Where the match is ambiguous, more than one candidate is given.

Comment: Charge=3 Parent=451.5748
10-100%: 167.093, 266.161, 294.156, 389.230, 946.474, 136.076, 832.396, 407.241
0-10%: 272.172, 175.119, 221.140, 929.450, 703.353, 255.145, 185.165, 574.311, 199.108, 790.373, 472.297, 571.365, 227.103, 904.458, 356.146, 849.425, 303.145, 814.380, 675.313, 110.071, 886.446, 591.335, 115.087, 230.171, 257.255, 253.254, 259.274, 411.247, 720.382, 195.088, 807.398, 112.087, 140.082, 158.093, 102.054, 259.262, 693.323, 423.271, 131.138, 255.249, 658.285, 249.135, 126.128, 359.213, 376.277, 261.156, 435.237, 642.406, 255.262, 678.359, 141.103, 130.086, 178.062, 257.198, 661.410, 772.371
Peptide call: (+57.02)-HVLPEEYRPR
Posterior probability: 0.50
Alternatives: H(+57.02)VLPEEYRPR, 0.40
Too few site-determining ions to place the modification firmly.
Precursor neutral mass: 1351.703 Da
Explained peaks (first sequence): y1+ = 175.119; y2+ = 272.172; y4+ = 591.335; y5+ = 720.382; y6+ = 849.425; y7+ = 946.474; b1+ = 195.088; b2+ = 294.156; b3+ = 407.241; y1-NH3+ = 158.093; y2-NH3+ = 255.145; y3-NH3+ = 411.247; y4-NH3+ = 574.311; y5-NH3+ = 703.353; y6-NH3+ = 832.396; y7-NH3+ = 929.450; b3-H2O+ = 389.230; a1+ = 167.093; a2+ = 266.161; int PE-CO = 199.108; int PE = 227.103; int PEE = 356.146; int PEEYR = 675.313; E immonium = 102.054; H immonium = 110.071; R-NH3 immonium = 112.087; Y immonium = 136.076

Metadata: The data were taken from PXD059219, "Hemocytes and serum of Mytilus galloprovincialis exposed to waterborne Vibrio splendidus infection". Source species: Mytilus galloprovincialis. Enzymatic digestion was performed using trypsin. The instrument in this experiment was LTQ Orbitrap Elite.